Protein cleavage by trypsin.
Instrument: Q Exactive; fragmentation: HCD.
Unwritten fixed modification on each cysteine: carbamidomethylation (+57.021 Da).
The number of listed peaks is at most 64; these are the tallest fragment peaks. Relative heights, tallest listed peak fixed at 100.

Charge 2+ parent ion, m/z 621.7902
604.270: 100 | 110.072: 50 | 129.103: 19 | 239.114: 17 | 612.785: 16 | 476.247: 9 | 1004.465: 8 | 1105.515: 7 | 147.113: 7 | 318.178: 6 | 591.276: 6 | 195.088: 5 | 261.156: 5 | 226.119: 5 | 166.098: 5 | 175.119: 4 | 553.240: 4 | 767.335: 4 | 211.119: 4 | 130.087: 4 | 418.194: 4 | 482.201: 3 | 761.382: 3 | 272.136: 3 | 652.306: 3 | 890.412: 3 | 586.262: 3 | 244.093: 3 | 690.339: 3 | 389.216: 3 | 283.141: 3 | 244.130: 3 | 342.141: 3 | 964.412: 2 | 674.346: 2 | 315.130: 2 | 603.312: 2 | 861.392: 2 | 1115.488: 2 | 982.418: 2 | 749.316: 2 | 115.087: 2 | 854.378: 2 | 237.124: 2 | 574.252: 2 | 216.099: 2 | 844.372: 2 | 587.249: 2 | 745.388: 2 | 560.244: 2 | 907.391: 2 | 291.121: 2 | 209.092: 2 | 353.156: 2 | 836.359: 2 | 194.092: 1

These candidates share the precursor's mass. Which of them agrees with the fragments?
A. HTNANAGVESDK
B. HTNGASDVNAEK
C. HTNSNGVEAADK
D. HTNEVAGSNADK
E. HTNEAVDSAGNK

E fits best.

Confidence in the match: very high
Peaks accounted for: 110.072 = imm H | 129.103 = y1-H2O | 130.087 = y1-NH3 | 147.113 = y1 | 211.119 = a2 | 216.099 = internal-TN | 239.114 = b2 | 244.093 = internal-NE | 244.130 = y2-NH3 | 261.156 = y2 | 315.130 = internal-NEA | 318.178 = y3 | 353.156 = b3 | 389.216 = y4 | 476.247 = y5 | 482.201 = b4 | 553.240 = b5 | 574.252 = y6-NH3 | 591.276 = y6 | 612.785 = parent-H2O 2+ | 652.306 = b6 | 690.339 = y7 | 749.316 = b7-H2O | 761.382 = y8 | 767.335 = b7 | 836.359 = b8-H2O | 907.391 = b9-H2O | 964.412 = b10-H2O | 982.418 = b10 | 1004.465 = y10 | 1105.515 = y11